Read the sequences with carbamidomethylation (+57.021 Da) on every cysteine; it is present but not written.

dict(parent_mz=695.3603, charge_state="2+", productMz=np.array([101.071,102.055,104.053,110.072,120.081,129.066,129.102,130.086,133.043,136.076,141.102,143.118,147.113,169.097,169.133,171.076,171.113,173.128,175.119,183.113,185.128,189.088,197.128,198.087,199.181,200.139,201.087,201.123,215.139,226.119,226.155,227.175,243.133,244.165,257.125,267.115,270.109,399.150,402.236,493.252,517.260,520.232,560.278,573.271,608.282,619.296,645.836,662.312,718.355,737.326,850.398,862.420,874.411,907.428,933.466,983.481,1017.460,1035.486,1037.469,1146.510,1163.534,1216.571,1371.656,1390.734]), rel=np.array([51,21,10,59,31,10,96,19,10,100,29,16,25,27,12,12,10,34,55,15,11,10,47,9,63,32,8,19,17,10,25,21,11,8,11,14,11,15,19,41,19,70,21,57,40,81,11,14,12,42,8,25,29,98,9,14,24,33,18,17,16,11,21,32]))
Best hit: LLQQGLEDGNFR [0.99]
Modifications: none; Monoisotopic mass: 1388.7048 Da; Precursor mass error: +0.9 ppm; Explained intensity: 34%; Backbone bonds with an ion: 8 of 11; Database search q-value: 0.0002; Protein's organism: Trypanosoma brucei; Order not fixed by the main ion series: G9-F11
Annotation: imm(Q) 101.071; imm(E) 102.055; imm(F) 120.081; y1 175.119; a2 199.181; b2 227.175; y4 493.252; y10-18^2 573.271; y5 608.282; y6 737.326; y7 850.398; y8 907.428; y9 1035.486; y10-17 1146.510; y10 1163.534

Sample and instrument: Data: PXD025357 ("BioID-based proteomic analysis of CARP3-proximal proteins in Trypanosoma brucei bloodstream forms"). The sample comes from Trypanosoma brucei. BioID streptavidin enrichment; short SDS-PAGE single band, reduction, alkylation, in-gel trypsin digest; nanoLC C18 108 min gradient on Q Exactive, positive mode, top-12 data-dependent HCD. Experimental condition: material: cells; time: bloodstream form. The digestion used trypsin. Note that the instrument was Q Exactive. Fragment m/z values are singly charged equivalents where a charge could be assigned, and as recorded otherwise.